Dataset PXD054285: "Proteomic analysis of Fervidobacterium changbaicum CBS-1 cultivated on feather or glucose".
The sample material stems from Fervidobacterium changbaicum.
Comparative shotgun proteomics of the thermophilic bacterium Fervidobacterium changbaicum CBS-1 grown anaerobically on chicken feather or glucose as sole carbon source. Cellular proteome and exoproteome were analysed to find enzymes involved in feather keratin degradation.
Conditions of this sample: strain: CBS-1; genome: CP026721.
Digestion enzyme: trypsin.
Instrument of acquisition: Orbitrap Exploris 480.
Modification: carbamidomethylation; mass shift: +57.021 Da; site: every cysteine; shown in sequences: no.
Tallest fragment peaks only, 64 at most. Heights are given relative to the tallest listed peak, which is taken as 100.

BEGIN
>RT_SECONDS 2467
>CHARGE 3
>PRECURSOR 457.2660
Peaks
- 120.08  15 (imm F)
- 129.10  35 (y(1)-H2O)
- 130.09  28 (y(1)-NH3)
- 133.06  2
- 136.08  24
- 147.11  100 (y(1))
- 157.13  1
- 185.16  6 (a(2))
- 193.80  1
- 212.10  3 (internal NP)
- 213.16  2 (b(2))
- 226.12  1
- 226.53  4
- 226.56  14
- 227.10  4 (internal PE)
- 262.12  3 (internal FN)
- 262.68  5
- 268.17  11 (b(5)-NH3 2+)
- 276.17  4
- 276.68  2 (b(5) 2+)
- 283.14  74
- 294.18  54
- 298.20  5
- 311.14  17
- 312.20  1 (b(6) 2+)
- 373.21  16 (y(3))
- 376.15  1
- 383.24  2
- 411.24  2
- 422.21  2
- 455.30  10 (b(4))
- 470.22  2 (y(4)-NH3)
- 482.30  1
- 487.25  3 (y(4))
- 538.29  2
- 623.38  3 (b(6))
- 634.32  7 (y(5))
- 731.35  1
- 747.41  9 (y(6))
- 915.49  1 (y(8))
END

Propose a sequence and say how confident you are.
LVKNPAIFNPEK, 99%

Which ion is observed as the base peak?
Identity of m/z 147.11: y(1) - the last residue (K), charge 1+.

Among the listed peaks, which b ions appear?
b2, b4, b5 and b6.

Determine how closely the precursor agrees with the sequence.
m/z (calc) = 457.2661; error = -0.3 ppm.